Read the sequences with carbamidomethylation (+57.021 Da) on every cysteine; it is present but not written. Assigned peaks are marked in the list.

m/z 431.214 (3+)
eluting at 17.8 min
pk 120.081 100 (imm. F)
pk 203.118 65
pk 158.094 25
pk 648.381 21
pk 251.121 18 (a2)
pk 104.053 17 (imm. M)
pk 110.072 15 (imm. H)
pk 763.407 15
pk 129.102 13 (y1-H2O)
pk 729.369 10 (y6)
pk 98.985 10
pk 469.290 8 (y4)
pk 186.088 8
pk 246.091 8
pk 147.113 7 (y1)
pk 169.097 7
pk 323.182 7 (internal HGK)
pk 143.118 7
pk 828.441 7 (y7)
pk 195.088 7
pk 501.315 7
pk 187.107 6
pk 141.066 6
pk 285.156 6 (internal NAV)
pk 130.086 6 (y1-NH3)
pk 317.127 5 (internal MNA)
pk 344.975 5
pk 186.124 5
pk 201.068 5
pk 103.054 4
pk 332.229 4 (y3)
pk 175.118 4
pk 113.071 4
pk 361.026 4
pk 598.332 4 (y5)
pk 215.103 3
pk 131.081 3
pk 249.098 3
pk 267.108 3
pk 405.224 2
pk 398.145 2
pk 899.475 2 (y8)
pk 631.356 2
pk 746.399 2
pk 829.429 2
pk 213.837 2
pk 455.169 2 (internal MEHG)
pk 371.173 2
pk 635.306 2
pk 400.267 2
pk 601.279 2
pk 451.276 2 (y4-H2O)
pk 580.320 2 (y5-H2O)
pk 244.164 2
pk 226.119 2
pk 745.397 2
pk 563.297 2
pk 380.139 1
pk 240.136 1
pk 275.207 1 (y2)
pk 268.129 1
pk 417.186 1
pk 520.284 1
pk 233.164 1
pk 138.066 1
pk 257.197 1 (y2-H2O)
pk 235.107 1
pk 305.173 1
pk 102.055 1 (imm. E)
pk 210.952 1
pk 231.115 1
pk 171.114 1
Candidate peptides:
- FMNAVMEHGKK, probability 99%
Elemental formula: C56H90N16O15S2
Share of listed intensity explained: 47%
Bonds covered: 8 of 10
Source protein: Small ribosomal subunit protein uS7 (rpsG, A0A1I7ND79)
Residues: 26-36
Order taken from the database: F1-N3

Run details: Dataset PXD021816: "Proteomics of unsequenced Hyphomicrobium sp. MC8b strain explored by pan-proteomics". The sample was obtained from Hyphomicrobium sp. MC8b. Recorded for this sample: strain: MC8b; material: cells; medium: mineral minimal medium; time: exponential phase; genome: PRJEB40967. The protease here was trypsin. Spectra from Q Exactive HF.